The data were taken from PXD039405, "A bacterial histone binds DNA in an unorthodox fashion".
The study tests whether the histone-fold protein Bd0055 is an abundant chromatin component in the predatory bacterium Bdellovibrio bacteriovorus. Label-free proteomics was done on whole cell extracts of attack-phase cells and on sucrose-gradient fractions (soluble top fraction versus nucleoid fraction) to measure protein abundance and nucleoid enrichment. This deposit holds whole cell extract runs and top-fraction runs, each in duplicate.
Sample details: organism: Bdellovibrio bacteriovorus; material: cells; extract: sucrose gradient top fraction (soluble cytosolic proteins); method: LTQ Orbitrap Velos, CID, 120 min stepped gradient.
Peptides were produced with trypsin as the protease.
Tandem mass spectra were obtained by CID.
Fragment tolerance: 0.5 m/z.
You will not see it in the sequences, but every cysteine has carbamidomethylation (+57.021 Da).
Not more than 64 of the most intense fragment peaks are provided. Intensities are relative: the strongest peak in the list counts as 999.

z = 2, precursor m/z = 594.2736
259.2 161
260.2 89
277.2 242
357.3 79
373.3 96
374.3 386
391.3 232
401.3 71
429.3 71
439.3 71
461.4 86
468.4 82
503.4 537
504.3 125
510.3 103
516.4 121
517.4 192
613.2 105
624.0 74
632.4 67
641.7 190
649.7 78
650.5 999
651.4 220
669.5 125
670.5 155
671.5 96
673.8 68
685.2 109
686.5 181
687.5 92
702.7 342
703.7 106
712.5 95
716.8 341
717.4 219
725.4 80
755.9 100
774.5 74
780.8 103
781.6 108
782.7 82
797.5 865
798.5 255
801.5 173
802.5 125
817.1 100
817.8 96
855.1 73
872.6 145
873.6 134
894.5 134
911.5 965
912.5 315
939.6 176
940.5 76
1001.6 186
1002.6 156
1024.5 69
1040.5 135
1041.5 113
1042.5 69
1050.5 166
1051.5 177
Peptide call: M[Oxidation]ENFFENLK
P(correct): 99%
Chemical formula: C53H78N12O17S | Calculated mass: 1186.5329 Da | Intensity explained: 52% | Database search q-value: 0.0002
Ions assigned:
259.2 161 b2-H2O
260.2 89 y2
277.2 242 b2
357.3 79 y3-NH3
373.3 96 ?
374.3 386 y3
391.3 232 b3
401.3 71 ?
429.3 71 ?
439.3 71 ?
461.4 86 ?
468.4 82 ?
503.4 537 y4
504.3 125 y4 13C
510.3 103 a4
516.4 121 ?
517.4 192 ?
613.2 105 ?
624.0 74 ?
632.4 67 y5-H2O
641.7 190 ?
649.7 78 ?
650.5 999 y5
651.4 220 y5 13C
669.5 125 ?
670.5 155 ?
671.5 96 ?
673.8 68 ?
685.2 109 b5
686.5 181 ?
687.5 92 ?
702.7 342 ?
703.7 106 ?
712.5 95 ?
716.8 341 ?
717.4 219 ?
725.4 80 ?
755.9 100 ?
774.5 74 ?
780.8 103 ?
781.6 108 ?
782.7 82 ?
797.5 865 y6
798.5 255 y6 13C
801.5 173 ?
802.5 125 ?
817.1 100 ?
817.8 96 ?
855.1 73 ?
872.6 145 ?
873.6 134 ?
894.5 134 y7-NH3
911.5 965 y7
912.5 315 y7 13C
939.6 176 ?
940.5 76 ?
1001.6 186 ?
1002.6 156 ?
1024.5 69 b8-NH3
1040.5 135 y8
1041.5 113 ?
1042.5 69 ?
1050.5 166 ?
1051.5 177 ?